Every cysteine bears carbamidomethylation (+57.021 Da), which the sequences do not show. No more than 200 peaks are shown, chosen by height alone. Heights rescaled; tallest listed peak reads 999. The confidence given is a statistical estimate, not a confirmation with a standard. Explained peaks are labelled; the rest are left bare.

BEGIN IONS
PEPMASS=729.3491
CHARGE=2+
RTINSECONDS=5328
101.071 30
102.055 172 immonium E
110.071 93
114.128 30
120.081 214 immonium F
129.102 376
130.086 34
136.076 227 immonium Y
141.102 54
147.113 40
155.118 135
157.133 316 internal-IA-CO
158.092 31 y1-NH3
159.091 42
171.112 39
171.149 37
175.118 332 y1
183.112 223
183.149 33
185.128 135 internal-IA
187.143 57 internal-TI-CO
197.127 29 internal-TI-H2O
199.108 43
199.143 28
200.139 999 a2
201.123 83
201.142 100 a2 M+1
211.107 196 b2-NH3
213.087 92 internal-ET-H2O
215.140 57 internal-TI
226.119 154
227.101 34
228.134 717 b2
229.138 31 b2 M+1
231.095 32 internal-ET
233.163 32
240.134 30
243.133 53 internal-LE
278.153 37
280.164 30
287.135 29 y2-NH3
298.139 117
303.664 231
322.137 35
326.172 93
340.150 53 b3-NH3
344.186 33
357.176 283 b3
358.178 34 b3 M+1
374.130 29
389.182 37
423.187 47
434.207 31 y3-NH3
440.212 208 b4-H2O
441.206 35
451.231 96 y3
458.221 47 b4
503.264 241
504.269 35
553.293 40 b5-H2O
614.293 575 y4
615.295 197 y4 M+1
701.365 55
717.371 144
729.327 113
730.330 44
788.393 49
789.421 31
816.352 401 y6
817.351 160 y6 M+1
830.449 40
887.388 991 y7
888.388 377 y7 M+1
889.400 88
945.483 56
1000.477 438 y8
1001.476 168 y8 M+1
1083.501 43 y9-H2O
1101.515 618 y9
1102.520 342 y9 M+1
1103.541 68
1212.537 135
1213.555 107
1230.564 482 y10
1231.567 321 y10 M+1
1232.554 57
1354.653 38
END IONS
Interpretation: NLETIASDYFER
Certainty: 99%
Mods: none
Calculated monoisotopic mass: 1456.6834 Da
Error: +0.2 ppm
Protein: NUDIX hydrolase (IGS65_001565, A0AAX1K3U9)
Position in protein: 161-172
Order taken from the database: N1-L2, S7-D8, F10-E11

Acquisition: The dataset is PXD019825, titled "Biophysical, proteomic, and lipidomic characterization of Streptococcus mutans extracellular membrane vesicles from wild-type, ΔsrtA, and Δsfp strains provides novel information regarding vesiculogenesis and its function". Species of origin: Streptococcus mutans serotype C. Proteolysis: trypsin. The peptides were measured on Q Exactive HF.